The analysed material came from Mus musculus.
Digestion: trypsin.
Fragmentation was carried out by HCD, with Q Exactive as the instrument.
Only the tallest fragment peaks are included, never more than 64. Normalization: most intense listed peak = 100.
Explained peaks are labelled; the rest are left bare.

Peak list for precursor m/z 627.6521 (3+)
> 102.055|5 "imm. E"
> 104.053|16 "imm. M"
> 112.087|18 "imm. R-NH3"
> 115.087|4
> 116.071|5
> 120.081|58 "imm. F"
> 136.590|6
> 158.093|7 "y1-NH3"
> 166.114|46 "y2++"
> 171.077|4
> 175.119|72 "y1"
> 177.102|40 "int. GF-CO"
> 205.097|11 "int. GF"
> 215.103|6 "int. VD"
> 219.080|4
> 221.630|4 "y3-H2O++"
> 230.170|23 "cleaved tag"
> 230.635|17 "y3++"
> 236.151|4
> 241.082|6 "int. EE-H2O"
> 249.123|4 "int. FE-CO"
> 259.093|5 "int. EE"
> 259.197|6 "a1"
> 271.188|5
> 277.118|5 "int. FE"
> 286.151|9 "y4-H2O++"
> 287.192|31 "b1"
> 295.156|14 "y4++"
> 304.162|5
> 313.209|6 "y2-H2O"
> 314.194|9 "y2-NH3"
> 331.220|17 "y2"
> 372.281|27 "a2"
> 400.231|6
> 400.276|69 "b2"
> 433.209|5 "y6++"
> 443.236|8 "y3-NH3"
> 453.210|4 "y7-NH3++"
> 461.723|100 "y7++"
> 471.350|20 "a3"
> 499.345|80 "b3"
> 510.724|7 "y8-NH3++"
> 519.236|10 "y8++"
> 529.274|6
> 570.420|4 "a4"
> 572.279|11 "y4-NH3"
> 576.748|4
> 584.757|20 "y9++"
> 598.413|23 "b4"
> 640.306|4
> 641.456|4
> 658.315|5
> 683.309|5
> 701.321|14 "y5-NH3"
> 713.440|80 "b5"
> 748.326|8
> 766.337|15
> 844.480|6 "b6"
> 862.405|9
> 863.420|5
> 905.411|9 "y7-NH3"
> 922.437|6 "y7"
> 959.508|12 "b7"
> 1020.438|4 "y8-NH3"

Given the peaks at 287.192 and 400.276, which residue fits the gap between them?
Between the peaks lies a gap of 113.084, matching leucine or isoleucine (L/I), for which the residue mass is 113.084.

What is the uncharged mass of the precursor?
1879.934 Da, which is the difference m/z − 1.00728 multiplied by 3.

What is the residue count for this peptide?
14 residues long.

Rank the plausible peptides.
[TMT6plex]-GLVVDMN[Deamidated]GFEEERR
Est. probability: 99%
Alternatives: none found

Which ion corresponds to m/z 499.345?
Ion b3 is the peak at m/z 499.345: the first 3 residues (GLV), charge 1+.